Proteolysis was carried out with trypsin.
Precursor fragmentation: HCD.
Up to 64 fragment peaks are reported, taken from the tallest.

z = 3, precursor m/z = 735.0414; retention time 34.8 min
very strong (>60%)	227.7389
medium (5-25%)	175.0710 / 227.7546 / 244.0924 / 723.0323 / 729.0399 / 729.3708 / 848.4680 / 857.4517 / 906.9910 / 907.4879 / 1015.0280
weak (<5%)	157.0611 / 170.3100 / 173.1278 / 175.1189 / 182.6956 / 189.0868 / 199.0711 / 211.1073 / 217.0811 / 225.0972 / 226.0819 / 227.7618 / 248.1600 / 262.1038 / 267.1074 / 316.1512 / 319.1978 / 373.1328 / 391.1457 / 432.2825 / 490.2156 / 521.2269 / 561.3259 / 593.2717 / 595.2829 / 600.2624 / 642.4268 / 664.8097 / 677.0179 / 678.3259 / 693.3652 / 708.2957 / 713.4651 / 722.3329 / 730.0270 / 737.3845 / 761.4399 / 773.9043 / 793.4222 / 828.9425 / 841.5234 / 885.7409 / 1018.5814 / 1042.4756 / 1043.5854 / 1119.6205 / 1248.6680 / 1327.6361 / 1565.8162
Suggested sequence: SSSEVGALSHETGLSSLEIATK
Confidence: secure, 99%
Modifications: none; Chemical formula: C92H155N25O37; Calculated monoisotopic mass: 2202.1016 Da; Error: +0.4 ppm; Cleavages seen: 16 of 21; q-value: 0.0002; Neutral mass: 2202.102 Da
Ion assignments: y2 (248.1600), y3 (319.1978), y4 (432.2825), y5 (561.3259), y7 (761.4399), y8 (848.4680), y10 (1018.5814), y11 (1119.6205), y12 (1248.6680), y13(2+) (693.3652), y15(2+) (793.4222), y16(2+) (828.9425), y17(2+) (857.4517), y18(2+) (906.9910), y20(2+) (1015.0280), y20(3+) (677.0179), b2 (175.0710), b3 (262.1038), b4 (391.1457), b5 (490.2156), b12(2+) (593.2717), b14(2+) (678.3259), b2-H2O (157.0611), b3-H2O (244.0924), b4-H2O (373.1328), b7-H2O (600.2624), parent-H2O(3+) (729.0399), parent-NH3(3+) (729.3708), int(SEV) (316.1512), y18(2+) 13C (907.4879)